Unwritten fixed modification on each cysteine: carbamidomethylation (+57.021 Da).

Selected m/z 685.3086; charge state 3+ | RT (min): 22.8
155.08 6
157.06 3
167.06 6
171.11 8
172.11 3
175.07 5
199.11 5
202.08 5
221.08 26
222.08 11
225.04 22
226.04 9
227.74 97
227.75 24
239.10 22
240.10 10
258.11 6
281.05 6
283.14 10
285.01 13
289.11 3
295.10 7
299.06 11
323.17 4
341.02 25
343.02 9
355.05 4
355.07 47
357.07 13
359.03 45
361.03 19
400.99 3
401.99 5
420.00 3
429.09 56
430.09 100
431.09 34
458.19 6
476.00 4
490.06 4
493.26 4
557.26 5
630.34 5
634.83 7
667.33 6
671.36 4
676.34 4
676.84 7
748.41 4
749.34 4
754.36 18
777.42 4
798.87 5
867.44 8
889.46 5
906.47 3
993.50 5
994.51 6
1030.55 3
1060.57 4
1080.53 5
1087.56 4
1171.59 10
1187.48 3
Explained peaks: 754.36 y8, 240.10 b3-H2O, 867.44 y9, 667.33 y7, 258.11 b3, 458.19 b5, 798.87 y16++, 557.26 b6, 749.34 y15++, 493.26 y5, 1187.48 b12
Best match: GAEAEVGDNSEQLSSSSASTK [probable]
Molecular formula: C80H132N24O39 | Calculated mass: 2052.9084 Da | Bond coverage: 7 of 20 | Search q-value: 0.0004 | Order not shown by the fragments: G1-E3, A4-E5, G7-Q12, S17-K21
Likely also present: SSNSSENQQFLK [z=2] - 175.07 b2, 289.11 b3, 777.42 y6, 906.47 y7, 993.50 y8, 1080.53 y9

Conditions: Proteins were digested with trypsin. Acquired with HCD fragmentation.